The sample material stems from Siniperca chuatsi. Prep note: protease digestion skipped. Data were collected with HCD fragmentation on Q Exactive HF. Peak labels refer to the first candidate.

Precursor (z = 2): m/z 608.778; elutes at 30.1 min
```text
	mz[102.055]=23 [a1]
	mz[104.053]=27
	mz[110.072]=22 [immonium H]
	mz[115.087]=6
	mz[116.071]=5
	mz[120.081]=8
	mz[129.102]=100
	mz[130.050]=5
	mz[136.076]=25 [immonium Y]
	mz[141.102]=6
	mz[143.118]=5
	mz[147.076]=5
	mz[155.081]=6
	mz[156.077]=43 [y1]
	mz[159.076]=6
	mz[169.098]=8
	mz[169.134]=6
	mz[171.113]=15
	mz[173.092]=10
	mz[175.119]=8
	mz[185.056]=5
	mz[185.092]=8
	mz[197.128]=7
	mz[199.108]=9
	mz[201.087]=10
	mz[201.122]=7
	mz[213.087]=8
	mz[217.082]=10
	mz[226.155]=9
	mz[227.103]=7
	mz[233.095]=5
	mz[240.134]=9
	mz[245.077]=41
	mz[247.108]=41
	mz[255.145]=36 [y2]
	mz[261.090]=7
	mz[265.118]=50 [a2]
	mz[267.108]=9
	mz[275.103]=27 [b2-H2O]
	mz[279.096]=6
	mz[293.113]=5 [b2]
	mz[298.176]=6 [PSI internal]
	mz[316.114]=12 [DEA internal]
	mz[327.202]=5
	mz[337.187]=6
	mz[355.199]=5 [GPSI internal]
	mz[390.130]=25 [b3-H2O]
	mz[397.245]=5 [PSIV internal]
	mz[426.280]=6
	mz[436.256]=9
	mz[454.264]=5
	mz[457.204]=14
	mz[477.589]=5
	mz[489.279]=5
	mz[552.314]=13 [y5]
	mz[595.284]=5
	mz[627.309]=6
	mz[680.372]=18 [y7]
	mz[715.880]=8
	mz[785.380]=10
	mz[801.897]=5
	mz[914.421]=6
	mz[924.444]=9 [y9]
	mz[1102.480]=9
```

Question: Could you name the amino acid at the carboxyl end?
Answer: Histidine, i.e. H.

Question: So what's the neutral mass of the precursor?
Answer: 1215.541 Da, obtained as 2 × (m/z − 1.00728).

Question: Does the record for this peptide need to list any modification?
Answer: No modifications to list.

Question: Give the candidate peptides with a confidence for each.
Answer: EYDEAGPSIVH, probability 0.99

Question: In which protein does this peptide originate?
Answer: Skeletal muscle alpha-actin (Q6TKP3), residues 363 to 373.

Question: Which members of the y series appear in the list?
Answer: y1, y2, y5, y7 and y9.